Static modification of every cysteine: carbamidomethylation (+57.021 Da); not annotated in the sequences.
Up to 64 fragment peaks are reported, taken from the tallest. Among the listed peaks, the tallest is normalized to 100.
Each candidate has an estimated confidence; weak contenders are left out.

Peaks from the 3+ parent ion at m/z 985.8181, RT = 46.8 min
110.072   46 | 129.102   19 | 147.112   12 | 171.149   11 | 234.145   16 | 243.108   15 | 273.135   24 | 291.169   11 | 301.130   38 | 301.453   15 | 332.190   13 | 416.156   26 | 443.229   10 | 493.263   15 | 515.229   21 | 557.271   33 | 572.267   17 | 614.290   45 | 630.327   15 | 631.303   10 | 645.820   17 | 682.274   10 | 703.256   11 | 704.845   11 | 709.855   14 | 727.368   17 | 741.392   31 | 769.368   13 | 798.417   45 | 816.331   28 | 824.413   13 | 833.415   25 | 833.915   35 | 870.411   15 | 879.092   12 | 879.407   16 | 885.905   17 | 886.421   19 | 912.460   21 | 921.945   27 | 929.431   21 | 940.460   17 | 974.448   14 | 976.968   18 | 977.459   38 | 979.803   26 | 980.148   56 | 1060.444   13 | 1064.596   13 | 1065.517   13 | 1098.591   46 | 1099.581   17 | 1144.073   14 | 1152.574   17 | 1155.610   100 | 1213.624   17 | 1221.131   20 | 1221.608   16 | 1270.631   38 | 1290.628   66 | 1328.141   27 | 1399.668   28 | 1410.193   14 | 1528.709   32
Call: HYDVHNLYGLSHTKPTYDALHSTTGK 90%
Mods: none; Molecular formula: C132H195N37O41; Precursor error: +0.5 ppm; Explained intensity: 41%; Bonds covered: 10 of 25; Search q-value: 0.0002; Protein match: Sucrase-isomaltase, intestinal (si, A0AC58HWA7); Residues: 1435-1460; Organism: Danio rerio; Measured neutral mass: 2954.432 Da; Order not shown by the fragments: H1-Y2, N6-L7, Y8-T13, P15-L20, S22-G25
Labelled peaks: H immonium at 110.072, y1-H2O+ at 129.102, y1+ at 147.112, a2+ at 273.135, b2+ at 301.130, b3+ at 416.156, y5+ at 493.263, b4+ at 515.229, y6+ at 630.327, y12++ at 645.820, y13++ at 709.855, b13++ at 769.368, b14-H2O++ at 824.413, b14++ at 833.415, b14++ isotope at 833.915, b7+ at 879.407, precursor-H2O+++ at 979.803, precursor-NH3+++ at 980.148, y21-NH3++ at 1144.073, y21++ at 1152.574, y22++ at 1221.131, y23++ at 1270.631, y12+ at 1290.628, y24++ at 1328.141

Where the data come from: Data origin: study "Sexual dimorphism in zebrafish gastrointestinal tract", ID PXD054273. Sample origin: Danio rerio. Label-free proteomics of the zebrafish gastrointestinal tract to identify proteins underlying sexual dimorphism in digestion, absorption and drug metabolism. Sample conditions: material: gastrointestinal tract. Digest: trypsin. Acquired on Q Exactive HF with HCD.